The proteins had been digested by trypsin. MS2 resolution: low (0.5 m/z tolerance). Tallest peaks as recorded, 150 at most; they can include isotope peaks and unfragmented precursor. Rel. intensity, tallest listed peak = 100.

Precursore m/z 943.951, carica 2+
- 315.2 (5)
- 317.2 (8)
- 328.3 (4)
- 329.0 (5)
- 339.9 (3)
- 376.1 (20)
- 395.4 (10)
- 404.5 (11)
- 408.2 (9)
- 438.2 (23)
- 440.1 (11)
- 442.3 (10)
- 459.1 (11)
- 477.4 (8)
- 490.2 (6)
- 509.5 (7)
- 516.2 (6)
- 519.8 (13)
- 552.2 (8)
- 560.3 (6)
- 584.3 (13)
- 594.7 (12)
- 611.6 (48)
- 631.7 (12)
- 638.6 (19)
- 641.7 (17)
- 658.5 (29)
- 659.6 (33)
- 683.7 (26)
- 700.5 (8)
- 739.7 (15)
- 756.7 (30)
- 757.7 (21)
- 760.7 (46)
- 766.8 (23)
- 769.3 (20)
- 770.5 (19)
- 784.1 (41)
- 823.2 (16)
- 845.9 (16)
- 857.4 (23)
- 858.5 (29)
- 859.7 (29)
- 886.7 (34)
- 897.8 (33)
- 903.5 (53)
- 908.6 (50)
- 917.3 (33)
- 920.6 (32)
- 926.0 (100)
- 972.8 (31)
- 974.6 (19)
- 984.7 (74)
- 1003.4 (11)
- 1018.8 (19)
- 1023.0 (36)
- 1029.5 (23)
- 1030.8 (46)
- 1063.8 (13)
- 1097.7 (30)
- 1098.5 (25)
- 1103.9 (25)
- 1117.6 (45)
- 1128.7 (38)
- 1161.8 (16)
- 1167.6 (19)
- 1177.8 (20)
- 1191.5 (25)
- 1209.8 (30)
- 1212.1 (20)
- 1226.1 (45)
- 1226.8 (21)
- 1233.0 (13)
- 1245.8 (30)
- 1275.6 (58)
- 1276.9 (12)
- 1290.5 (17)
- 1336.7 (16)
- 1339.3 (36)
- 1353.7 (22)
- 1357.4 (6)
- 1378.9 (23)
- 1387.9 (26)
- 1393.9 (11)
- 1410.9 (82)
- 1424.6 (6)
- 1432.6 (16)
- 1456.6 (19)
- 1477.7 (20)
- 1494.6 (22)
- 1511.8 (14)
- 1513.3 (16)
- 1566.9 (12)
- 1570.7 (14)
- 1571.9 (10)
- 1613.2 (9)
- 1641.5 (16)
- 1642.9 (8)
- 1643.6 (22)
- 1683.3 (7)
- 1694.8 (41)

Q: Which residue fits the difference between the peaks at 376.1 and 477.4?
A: The difference is 101.3, which corresponds to threonine (T), residue mass 101.0.

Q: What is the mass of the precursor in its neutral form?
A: Taking the proton mass 1.00728 off the m/z and then multiplying by 2 gives 1885.887 Da.

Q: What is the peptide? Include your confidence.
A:
1. DPYTGQQISLFQAM[Dioxidation]QK - 90%

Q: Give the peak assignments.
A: 438.2 y3; 509.5 y4; 897.8 y7; 984.7 y8; 1097.7 y9; 1226.1 y10; 1353.7 y11; 1410.9 y12; 1511.8 y13; 756.7 y13^2+; 886.7 y15^2+; 376.1 b3; 477.4 b4; 903.5 b8; 1103.9 b10; 1378.9 b12; 1393.9 y12-NH3; 516.2 b5-H2O

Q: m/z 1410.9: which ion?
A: m/z 1410.9 is labelled y12, which refers to the last 12 residues (GQQISLFQAMQK), charge 1+.

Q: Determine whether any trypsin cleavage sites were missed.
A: No.

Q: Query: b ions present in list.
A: b3, b4, b8, b10 and b12.

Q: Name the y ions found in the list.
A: y3, y4, y7, y8, y9, y10, y11, y12, y13 and y15.